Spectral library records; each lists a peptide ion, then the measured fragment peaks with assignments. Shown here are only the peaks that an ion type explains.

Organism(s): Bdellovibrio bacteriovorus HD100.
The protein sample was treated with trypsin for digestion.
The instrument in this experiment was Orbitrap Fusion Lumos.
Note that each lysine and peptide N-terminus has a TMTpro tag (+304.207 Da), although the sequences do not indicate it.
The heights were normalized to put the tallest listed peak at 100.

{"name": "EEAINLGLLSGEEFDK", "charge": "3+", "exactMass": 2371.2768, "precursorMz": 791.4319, "mass_to_charge": [305.216, 451.320, 563.302, 566.346, 713.416, 747.421, 842.458, 861.461, 974.550, 1028.523, 1031.570, 1115.554, 1144.656], "int": [17, 72, 17, 63, 51, 70, 30, 100, 23, 35, 96, 33, 26], "ann": ["intact tag", "y1", "b2", "y2", "y3", "b4", "y4", "b5", "b6", "y6", "b7", "y7", "b8"]}
Assignment confidence: secure